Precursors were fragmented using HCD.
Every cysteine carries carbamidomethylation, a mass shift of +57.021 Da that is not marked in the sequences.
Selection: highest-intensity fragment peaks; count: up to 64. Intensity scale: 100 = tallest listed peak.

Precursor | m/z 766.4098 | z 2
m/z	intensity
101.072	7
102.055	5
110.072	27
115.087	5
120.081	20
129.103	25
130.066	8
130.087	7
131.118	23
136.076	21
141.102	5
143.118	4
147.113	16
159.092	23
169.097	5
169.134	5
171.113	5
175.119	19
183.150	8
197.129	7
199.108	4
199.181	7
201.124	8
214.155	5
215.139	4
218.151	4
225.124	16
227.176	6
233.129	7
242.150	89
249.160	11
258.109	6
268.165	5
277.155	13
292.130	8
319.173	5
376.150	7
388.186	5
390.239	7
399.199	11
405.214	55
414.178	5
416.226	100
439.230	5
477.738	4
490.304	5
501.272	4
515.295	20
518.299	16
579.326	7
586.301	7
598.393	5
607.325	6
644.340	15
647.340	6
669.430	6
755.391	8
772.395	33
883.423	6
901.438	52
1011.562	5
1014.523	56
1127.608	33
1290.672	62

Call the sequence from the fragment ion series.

The precursor m/z of 766.4098 at charge 2+ translates to a neutral mass of 1530.805 Da.

y series read C-terminus first; origin at water plus a proton (19.018):
y1 175.119: +156.101 = R
y3 319.173: +144.054 = a gap that could be G + S
y4 416.226: +97.053 = P
y5 515.295: +99.069 = V
y6 644.340: +129.045 = E
y7 772.395: +128.055 = Q
y8 901.438: +129.043 = E
y9 1014.523: +113.085 = L/I
y10 1127.608: +113.085 = L/I
y11 1290.672: +163.064 = Y
From the final y ion to the whole peptide (MH+): 241.14 = a gap that could be L/I + Q

b ions read from the N-terminal end; the starting point is a proton (1.007):
b2 242.150: +241.143 = a gap that could be L/I + Q
b3 405.214: +163.064 = Y
b4 518.299: +113.085 = L/I

That gives <241.143>YLLEQEVP<144.054>R; these steps do not settle the rest. L is written for L/I.

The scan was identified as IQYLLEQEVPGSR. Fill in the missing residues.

Gap 241.143 -> IQ (241.143)
Gap 144.054 -> GS (144.053)
Peptide mass: 1530.804 Da (calculated).

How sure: 99%
Annotation: 175.119 (y1 +R) | 319.173 (y3 +GS) | 416.226 (y4 +P) | 515.295 (y5 +V) | 644.340 (y6 +E) | 772.395 (y7 +Q) | 901.438 (y8 +E) | 1014.523 (y9 +L) | 1127.608 (y10 +L) | 1290.672 (y11 +Y) | 242.150 (b2 +IQ) | 405.214 (b3 +Y) | 518.299 (b4 +L) | 399.199 (y4-17) | 883.423 (y8-18) | 225.124 (b2-17) | 388.186 (b3-17) | 501.272 (b4-17) | 214.155 (a2) | 490.304 (a4) | 169.134 (internal VP-28) | 197.129 (internal VP) | 199.181 (internal LL-28) | 227.176 (internal LL) | 249.160 (internal YL-28) | 258.109 (internal EQ) | 277.155 (internal YL) | 292.130 (internal QY) | 390.239 (internal YLL) | 101.072 (imm Q) | 102.055 (imm E) | 136.076 (imm Y)